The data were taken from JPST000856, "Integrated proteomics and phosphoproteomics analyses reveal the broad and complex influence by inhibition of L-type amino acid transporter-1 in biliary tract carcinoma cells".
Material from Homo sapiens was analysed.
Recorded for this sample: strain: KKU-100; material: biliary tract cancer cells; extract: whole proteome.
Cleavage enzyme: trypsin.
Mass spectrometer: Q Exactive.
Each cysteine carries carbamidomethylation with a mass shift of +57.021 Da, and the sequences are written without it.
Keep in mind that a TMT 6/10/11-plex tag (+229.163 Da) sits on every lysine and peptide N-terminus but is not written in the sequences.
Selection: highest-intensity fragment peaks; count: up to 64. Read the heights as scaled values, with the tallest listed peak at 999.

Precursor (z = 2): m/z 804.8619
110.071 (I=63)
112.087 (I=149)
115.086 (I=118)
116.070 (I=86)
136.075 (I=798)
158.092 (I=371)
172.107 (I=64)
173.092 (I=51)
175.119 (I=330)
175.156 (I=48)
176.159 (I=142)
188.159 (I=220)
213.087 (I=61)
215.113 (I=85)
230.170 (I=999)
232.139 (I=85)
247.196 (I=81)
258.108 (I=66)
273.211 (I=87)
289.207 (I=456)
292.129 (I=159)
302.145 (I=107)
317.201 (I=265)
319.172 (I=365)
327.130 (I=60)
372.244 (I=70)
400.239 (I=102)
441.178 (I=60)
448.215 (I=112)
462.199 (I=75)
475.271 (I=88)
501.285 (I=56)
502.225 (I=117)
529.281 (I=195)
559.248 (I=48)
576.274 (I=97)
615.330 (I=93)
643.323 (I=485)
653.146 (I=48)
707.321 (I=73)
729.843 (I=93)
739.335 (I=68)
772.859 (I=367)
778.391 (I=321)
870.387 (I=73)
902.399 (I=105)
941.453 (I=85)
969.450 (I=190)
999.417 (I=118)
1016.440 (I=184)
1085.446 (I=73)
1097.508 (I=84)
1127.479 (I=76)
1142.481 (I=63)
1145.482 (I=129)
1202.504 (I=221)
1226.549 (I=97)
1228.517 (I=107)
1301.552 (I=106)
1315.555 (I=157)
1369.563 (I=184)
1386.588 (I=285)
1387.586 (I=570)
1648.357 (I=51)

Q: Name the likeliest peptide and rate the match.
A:
- SM[+15.9949]ENYYQESGR: 99%

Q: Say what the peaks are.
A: y1 +R (175.119), y2 +G (232.139), y3 +S (319.172), y4 +E (448.215), y5 +Q (576.274), y6 +Y (739.335), y7 +Y (902.399), y8 +N (1016.440), y9 +E (1145.482), b1 +S (317.201), b4 +M[+15.9949]EN (707.321), b5 +Y (870.387), y1-NH3 (158.092), y2-NH3 (215.113), y3-NH3 (302.145), y5-NH3 (559.248), y8-NH3 (999.417), y9-H2O (1127.479), y10-CH4SO (1228.517), b2-CH4SO (400.239), b3-CH4SO (529.281), b4-CH4SO (643.323), b6-CH4SO (969.450), b7-CH4SO (1097.508), b8-CH4SO (1226.549), a1 (289.207), prec-CH4SO²⁺ (772.859), internal-NYY (441.178), imm(R-NH3) (112.087), imm(Y) (136.075), cleaved tag (230.170)